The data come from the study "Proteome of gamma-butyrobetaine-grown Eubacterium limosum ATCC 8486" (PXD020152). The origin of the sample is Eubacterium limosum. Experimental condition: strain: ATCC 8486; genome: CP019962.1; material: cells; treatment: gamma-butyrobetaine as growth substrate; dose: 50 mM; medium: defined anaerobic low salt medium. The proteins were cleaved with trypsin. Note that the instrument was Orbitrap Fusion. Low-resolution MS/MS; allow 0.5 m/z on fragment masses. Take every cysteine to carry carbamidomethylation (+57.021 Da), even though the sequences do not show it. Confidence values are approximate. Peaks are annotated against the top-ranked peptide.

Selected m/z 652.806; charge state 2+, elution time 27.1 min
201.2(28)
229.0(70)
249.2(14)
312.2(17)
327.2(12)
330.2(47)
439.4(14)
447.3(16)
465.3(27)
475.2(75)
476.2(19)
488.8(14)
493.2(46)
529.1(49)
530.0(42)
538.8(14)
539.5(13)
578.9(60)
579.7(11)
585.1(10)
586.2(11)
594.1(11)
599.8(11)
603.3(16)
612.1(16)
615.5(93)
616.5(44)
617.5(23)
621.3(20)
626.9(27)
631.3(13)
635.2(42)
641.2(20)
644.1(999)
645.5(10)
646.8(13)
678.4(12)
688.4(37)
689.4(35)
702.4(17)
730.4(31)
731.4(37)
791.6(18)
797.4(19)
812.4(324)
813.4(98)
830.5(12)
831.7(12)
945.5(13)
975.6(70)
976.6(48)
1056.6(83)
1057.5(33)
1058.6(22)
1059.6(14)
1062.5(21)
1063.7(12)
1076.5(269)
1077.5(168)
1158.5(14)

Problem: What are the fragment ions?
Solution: prec-H2O++ 644.1, y6 812.4, y8 1076.5, y8 isotope 1077.5, y6 isotope 813.4, b4-H2O 475.2, b2 229.0, y7 975.6, y7 isotope 976.6, b3 330.2, b4 493.2, a2 201.2, a4 465.3, b4-H2O isotope 476.2

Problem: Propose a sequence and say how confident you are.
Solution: VETYPEFYEK, probability 99%

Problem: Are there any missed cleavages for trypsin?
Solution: No, none.

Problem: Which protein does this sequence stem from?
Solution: Type I-B CRISPR-associated protein Cas5 (B2M23_03895, A0AAC9QS55), residues 55 to 64.

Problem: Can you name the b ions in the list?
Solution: b2, b3 and b4.

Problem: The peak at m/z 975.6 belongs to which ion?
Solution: The signal at m/z 975.6 is annotated y7: the last 7 residues (YPEFYEK), charge 1+.